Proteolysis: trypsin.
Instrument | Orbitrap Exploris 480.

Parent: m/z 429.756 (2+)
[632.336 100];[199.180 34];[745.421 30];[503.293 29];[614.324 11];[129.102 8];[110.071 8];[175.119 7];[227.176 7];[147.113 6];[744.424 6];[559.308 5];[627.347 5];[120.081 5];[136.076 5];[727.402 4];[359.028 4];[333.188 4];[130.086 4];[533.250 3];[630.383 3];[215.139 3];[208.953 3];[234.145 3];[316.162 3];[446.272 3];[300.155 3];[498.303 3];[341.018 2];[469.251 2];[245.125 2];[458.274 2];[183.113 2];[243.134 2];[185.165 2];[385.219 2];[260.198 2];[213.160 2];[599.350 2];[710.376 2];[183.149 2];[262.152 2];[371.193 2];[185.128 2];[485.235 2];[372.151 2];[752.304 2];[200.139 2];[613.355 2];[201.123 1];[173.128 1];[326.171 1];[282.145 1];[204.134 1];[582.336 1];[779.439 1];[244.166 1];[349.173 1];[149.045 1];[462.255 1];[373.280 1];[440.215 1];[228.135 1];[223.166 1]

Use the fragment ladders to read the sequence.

The precursor is at m/z 429.756, its charge is 2+, and its neutral mass is 857.497 Da.

y series, C-terminal end first, starting from the mass of water plus a proton (19.018):
y1 175.119: +156.101 = R
y2 262.152: +87.033 = S
y3 333.188: +71.036 = A
y4 446.272: +113.084 = L/I
y5 503.293: +57.021 = G
y6 632.336: +129.043 = E
y7 745.421: +113.085 = L/I
Difference between MH+ and the last y ion: 113.08 = L/I

Result: IIEGLASR, 857.497 Da (calculated). The steps do not tell L from I, so the letters chosen there are not shown by the ladders.

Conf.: almost certain
Interpreted peaks: y6 = 632.336, a2 = 199.180, y7 = 745.421, y5 = 503.293, y6-H2O = 614.324, y1 = 175.119, b2 = 227.176, y3 = 333.188, IE-CO internal = 215.139, y3-NH3 = 316.162, y4 = 446.272, IEG internal = 300.155, y2-NH3 = 245.125, IE internal = 243.134, y2 = 262.152, EGLA internal = 371.193, LA internal = 185.128, IEG-H2O internal = 282.145